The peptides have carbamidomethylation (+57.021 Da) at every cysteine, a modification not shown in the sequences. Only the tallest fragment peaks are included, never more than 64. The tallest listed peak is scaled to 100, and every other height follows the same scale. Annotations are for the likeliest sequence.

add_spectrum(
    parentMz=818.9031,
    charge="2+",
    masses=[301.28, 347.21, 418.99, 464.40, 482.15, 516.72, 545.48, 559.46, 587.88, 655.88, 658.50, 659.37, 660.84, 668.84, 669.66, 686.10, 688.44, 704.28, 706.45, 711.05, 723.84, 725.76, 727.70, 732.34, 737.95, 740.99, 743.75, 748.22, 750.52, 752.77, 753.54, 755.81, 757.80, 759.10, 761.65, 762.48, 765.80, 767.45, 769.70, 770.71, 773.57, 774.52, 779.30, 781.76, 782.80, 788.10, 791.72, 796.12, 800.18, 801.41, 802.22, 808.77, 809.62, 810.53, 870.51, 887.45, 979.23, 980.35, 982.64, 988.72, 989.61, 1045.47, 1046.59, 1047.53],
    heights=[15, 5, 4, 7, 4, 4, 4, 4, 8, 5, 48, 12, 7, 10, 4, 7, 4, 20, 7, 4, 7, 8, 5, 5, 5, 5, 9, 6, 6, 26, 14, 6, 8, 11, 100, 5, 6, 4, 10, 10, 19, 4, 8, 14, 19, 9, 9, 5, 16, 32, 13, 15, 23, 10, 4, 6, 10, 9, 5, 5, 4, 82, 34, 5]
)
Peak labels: b3 (301.28); b4 (464.40); y4 (545.48); y5 (658.50); y5 M+1 (659.37); b7-H2O (732.34); b7 (750.52); y13 2+ (761.65); y6 (773.57); y6 M+1 (774.52); y7-NH3 (870.51); y7 (887.45); y8 (988.72); y9 (1045.47); y9 M+1 (1046.59)
Ranking:
#1 DGQYKGTNDLQLER (very strong, 99%)
Precursor error: +3.9 ppm
Explained intensity: 44%
Backbone bonds with an ion: 9 of 13
Protein: RING-type domain-containing protein (M408DRAFT_7141, A0A0C3BGR3)
Order taken from the database: G2-Q3, Q11-R14

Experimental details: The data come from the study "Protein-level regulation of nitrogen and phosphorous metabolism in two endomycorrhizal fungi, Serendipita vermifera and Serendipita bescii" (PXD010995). Sample origin: Serendipita vermifera MAFF 305830. Sample details: method: 2D LC-MS/MS, LTQ Orbitrap. Protease: trypsin. MS2 resolution: low (0.5 m/z tolerance).